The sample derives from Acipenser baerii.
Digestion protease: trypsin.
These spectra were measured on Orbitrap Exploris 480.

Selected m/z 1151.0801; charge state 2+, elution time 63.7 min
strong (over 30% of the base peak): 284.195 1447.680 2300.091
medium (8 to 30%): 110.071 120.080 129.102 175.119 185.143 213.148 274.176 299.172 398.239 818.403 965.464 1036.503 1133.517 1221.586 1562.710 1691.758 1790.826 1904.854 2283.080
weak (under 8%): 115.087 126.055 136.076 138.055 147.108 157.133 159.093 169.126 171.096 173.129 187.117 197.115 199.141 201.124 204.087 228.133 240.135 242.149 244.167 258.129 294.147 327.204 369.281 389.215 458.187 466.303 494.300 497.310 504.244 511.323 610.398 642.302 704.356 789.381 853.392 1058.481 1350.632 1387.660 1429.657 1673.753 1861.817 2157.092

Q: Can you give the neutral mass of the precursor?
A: Neutral mass: 2300.146 Da; formula: (m/z − 1.00728) × 2.

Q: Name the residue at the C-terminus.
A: Arginine (R)

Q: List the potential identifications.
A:
1. VIAINVEDPEANAFNSIDDVR (90%)

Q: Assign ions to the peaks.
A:
ion	m/z
y1	175.119
y3	389.215
y4	504.244
y6	704.356
y7	818.403
y8	965.464
y9	1036.503
y11	1221.586
y12	1350.632
y13	1447.680
y14	1562.710
y15	1691.758
y16	1790.826
y17	1904.854
b3	284.195
b5	511.323
b6	610.398
y10-NH3	1133.517
y13-H2O	1429.657
y15-H2O	1673.753
b5-NH3	494.300
internal SI-CO	173.129
internal SI	201.124
internal IN	228.133
internal AIN	299.172
internal INV	327.204
internal AINV	398.239
internal NVED	458.187
imm. F	120.080

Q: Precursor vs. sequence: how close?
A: A theoretical m/z of 1151.0715 puts the error at +7.5 ppm.

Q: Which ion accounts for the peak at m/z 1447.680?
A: m/z 1447.680 is labelled y13, which refers to the last 13 residues (PEANAFNSIDDVR), charge 1+.

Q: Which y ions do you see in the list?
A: y1, y3, y4, y6, y7, y8, y9, y11, y12, y13, y14, y15, y16 and y17.

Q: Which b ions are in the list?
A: b3, b5 and b6.